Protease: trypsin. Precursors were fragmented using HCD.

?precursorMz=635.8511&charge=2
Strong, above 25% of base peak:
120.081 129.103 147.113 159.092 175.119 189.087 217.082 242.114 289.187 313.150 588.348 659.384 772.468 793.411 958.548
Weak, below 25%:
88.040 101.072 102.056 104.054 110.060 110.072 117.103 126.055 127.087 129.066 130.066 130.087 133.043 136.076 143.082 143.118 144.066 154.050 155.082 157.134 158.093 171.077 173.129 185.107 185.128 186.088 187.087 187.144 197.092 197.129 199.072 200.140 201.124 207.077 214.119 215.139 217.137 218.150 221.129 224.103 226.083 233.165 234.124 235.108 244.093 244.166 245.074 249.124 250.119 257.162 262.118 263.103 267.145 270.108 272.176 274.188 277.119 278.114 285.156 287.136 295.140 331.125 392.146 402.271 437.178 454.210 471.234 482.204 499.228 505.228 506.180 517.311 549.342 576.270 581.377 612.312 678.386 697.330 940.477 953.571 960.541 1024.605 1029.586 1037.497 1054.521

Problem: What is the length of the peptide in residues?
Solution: The peptide has 12 residues.

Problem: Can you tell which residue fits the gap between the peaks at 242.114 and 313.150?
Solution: The step is 71.036; alanine (A) has residue mass 71.037 and matches it.

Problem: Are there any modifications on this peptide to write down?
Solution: Yes, the peptide has an acetaldehyde adduct on the N-terminus.

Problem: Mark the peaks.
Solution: [(101.07, "Imm-Q"), (127.09, "a(1)"), (155.08, "b(1)"), (158.09, "y(1)-17"), (159.09, "Imm-W"), (175.12, "y(1)"), (214.12, "a(2)"), (224.10, "b(2)-18"), (242.11, "b(2)"), (257.16, "y(2)-17"), (274.19, "y(2)"), (285.16, "a(3)"), (287.14, "int. AAGS"), (295.14, "b(3)-18"), (313.15, "b(3)"), (471.23, "a(4)"), (482.20, "b(4)-17"), (499.23, "b(4)"), (517.31, "y(5)"), (588.35, "y(6)"), (612.31, "b(5)"), (659.38, "y(7)"), (772.47, "y(8)"), (958.55, "y(9)"), (1029.59, "y(10)")]

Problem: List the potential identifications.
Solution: [+26.0157]-QSAWLAAGSVVR
ID confidence: probable, 90%
Close rivals: n/a